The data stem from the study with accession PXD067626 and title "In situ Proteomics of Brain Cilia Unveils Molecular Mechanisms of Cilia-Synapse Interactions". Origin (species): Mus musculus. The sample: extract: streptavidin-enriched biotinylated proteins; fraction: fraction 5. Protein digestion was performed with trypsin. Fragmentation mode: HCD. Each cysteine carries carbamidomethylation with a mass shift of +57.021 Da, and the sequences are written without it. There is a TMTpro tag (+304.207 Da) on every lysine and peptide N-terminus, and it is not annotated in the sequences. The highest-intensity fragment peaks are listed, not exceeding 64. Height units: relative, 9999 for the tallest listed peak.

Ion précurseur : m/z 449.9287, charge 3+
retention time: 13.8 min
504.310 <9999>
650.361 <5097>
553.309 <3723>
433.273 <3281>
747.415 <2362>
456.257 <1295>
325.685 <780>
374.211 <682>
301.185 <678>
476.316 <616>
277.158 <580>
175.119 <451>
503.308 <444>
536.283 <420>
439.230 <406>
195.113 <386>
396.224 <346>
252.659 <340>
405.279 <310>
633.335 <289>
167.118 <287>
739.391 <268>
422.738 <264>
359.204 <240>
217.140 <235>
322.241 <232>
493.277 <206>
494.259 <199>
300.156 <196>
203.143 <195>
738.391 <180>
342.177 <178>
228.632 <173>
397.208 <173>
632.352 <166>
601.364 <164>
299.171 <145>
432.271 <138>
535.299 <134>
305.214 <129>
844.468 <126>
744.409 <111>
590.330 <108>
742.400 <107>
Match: QAPPPPPPSR (very strong, 99%)
Mods: only the fixed ones; Formula: C55[13C]7H99N15[15N]2O16; Error: +0.8 ppm; Matched intensity: 88%; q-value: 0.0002; Species: Mus musculus
Fragment ions:
504.310 <9999> b2
650.361 <5097> y6
553.309 <3723> y5
433.273 <3281> b1
747.415 <2362> y7
456.257 <1295> y4
325.685 <780> y6^2
374.211 <682> y7^2
301.185 <678> n/a
476.316 <616> a2
277.158 <580> y5^2
175.119 <451> y1
503.308 <444> n/a
536.283 <420> y5-17
439.230 <406> y4-17
195.113 <386> internal PP
396.224 <346> n/a
252.659 <340> n/a
405.279 <310> a1
633.335 <289> y6-17
167.118 <287> internal PP-28
739.391 <268> n/a
422.738 <264> y8^2
359.204 <240> y3
217.140 <235> n/a
322.241 <232> n/a
493.277 <206> n/a
494.259 <199> n/a
300.156 <196> n/a
203.143 <195> n/a
738.391 <180> n/a
342.177 <178> y3-17
228.632 <173> y4^2
397.208 <173> n/a
632.352 <166> y6-18
601.364 <164> b3
299.171 <145> n/a
432.271 <138> n/a
535.299 <134> y5-18
305.214 <129> cleaved tag
844.468 <126> y8
744.409 <111> n/a
590.330 <108> n/a
742.400 <107> n/a